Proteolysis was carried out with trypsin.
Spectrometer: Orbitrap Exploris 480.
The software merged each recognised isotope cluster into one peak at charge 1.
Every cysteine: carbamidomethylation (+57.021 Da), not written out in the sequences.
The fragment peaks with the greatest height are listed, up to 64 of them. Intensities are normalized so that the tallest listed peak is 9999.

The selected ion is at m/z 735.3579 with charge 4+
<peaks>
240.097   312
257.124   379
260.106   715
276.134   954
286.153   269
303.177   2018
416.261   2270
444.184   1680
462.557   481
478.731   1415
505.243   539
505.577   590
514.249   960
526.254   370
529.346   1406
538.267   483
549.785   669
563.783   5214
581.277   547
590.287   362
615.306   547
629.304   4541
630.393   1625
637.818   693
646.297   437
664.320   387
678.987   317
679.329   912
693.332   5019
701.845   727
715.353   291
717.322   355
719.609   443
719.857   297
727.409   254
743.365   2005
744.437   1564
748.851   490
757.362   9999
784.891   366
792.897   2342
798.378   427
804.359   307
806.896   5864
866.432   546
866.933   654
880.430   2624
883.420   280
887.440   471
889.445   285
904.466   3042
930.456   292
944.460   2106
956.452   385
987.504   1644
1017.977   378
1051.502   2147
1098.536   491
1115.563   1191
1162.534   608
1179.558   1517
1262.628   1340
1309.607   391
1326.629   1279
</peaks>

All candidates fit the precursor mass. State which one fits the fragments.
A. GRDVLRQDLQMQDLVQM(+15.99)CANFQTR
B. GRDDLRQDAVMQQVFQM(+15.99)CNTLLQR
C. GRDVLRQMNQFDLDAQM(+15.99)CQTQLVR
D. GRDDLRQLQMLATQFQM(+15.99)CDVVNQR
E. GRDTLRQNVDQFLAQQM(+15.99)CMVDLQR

GRDDLRQDAVMQQVFQM(+15.99)CNTLLQR, choice B.

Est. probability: 0.99
Labelled peaks:
- 303.18: y(2)
- 416.26: y(3)
- 529.35: y(4)
- 630.39: y(5)
- 744.44: y(6)
- 904.47: y(7)
- 1051.50: y(8)
- 526.25: y(8)^2
- 1179.56: y(9)
- 590.29: y(9)^2
- 1326.63: y(10)
- 444.18: b(4)
- 956.45: b(8)
- 478.73: b(8)^2
- 514.25: b(9)^2
- 563.78: b(10)^2
- 629.30: b(11)^2
- 693.33: b(12)^2
- 462.56: b(12)^3
- 757.36: b(13)^2
- 505.24: b(13)^3
- 806.90: b(14)^2
- 538.27: b(14)^3
- 880.43: b(15)^2
- 944.46: b(16)^2
- 1017.98: b(17)^2
- 678.99: b(17)^3
- 286.15: y(2)-NH3
- 727.41: y(6)-NH3
- 887.44: y(7)-NH3
- 987.50: y(8)-CH4SO
- 1115.56: y(9)-CH4SO
- 1162.53: y(9)-NH3
- 581.28: y(9)-H2O^2
- 1262.63: y(10)-CH4SO
- 1309.61: y(10)-NH3
- 748.85: b(13)-NH3^2
- 798.38: b(14)-NH3^2
- 257.12: int QQ
- 260.11: int MQ
- 276.13: int FQ
- 505.58: b(13)^3 isotope